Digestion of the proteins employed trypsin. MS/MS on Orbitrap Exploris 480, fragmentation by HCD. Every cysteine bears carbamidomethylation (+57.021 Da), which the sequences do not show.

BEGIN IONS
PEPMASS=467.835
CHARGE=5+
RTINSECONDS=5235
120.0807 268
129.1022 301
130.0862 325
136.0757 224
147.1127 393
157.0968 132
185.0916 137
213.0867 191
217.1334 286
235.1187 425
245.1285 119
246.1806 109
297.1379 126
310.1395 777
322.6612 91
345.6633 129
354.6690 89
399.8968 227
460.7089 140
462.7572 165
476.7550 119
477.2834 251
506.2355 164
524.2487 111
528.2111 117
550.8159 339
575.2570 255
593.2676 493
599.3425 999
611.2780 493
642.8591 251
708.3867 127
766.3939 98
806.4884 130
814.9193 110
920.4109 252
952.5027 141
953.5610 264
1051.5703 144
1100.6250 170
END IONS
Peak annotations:
  147.11 y1
  246.18 y2
  806.49 y6
  953.56 y7
  477.28 y7++
  1100.63 y8
  550.82 y8++
  599.34 y9++
  399.90 y9+++
  642.86 y10++
  235.12 b2
  524.25 b5
  611.28 b6
  354.67 b7++
  920.41 b9
  460.71 b9++
  129.10 y1-H2O
  130.09 y1-NH3
  506.24 b5-H2O
  593.27 b6-H2O
  297.14 b6-H2O++
  345.66 b7-H2O++
  157.10 internal SP-CO
  185.09 internal SP
  213.09 internal PD
  217.13 internal PF-CO
  245.13 internal PF
  310.14 internal PPD
  528.21 internal PPDMS
  120.08 imm F
  136.08 imm Y
Candidates, best first: {"PHTTSSPPDMSPFFLRQYVK": "99%"}
Calculated monoisotopic mass: 2334.1467 Da; Matched intensity: 87%; Backbone bonds with an ion: 12 of 19; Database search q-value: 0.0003